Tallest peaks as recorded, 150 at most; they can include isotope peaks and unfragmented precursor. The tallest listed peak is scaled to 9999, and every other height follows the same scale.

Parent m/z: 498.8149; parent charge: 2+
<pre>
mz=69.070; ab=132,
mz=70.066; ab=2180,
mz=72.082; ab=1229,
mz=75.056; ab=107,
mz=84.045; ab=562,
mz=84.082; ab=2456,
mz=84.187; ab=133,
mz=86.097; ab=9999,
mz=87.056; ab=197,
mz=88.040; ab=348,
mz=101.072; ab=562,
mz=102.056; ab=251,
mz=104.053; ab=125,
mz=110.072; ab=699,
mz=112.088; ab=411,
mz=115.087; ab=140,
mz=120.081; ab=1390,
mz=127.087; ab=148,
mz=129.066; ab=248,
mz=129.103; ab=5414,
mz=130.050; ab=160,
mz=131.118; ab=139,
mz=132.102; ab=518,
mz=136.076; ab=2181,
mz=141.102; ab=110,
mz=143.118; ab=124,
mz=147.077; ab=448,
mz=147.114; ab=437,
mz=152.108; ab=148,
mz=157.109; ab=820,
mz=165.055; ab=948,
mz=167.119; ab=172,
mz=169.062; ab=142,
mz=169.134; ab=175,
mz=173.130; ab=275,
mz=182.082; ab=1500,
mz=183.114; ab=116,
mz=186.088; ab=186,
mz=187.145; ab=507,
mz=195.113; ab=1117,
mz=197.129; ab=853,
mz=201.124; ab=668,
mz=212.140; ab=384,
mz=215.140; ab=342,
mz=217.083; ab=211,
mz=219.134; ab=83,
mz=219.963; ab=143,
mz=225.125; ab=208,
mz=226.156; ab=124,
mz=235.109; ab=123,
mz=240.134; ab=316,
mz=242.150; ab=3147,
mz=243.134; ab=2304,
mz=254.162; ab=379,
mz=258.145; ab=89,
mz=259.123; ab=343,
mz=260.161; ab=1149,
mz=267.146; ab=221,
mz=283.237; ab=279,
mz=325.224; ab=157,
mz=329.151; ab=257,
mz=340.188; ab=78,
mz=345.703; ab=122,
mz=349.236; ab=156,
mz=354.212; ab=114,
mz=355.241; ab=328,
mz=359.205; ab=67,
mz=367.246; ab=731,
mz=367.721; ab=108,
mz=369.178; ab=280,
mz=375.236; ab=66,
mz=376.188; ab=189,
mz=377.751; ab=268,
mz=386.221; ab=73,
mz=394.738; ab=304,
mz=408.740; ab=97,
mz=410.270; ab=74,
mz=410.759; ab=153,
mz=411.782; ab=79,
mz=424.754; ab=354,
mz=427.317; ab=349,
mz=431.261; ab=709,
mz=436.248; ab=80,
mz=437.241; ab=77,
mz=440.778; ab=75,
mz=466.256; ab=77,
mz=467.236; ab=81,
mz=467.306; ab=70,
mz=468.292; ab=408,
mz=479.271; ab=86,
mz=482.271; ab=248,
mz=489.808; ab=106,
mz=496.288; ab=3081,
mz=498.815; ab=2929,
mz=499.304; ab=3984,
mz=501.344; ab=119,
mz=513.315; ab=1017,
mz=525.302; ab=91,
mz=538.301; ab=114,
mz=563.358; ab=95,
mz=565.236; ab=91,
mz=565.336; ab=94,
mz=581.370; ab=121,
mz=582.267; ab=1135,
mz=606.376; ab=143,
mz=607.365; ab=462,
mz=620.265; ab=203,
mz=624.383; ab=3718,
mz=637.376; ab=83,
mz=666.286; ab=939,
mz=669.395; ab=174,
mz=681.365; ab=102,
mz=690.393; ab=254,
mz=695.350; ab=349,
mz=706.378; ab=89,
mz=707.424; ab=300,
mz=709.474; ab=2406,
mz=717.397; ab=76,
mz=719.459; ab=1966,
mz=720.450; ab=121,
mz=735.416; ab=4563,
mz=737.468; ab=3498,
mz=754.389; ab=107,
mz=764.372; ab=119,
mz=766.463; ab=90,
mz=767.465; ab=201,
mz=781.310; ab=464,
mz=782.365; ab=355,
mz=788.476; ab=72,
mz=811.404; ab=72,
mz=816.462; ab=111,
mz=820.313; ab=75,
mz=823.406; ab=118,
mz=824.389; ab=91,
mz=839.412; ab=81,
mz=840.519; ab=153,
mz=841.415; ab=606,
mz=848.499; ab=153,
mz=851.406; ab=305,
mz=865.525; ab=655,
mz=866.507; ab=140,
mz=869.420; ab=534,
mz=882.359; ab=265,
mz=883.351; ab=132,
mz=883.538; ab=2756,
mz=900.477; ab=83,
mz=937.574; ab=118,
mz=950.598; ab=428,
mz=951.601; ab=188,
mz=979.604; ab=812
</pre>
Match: RPLEKIQL
Match probability: 99%
Other contenders: none close
PTMs: none; Elemental formula: C45H81N13O12; Theoretical neutral mass: 995.6128 Da; Error: +2.5 ppm; Measured neutral mass: 995.615 Da; Residues the ladder does not order: none
Fragment ions:
70.066	imm. P
84.045	imm. E-H2O
84.082	imm. K-NH3
86.097	imm. L/I
101.072	imm. Q
102.056	imm. E
112.088	imm. R-NH3
132.102	y1+
240.134	b4-NH3++
242.150	y2-H2O+
243.134	y2-NH3+
254.162	b2+
260.161	y2+
340.188	internal PLE
349.236	b3-H2O+
367.246	b3+
424.754	b7-NH3++
468.292	a4+
489.808	prec-H2O++
496.288	b4+
498.815	prec++
501.344	y4+
581.370	internal PLEKI
606.376	b5-H2O+
624.383	b5+
709.474	a6+
719.459	b6-H2O+
737.468	b6+
840.519	y7+
848.499	b7-NH3+
865.525	b7+

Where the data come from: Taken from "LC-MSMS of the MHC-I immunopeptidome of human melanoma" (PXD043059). Sample organism: Homo sapiens. Sample details: extract: MHC class I immunoprecipitated peptides. Note that the peptides were measured with no protease digestion. What were the spectra measured on? orbitrap.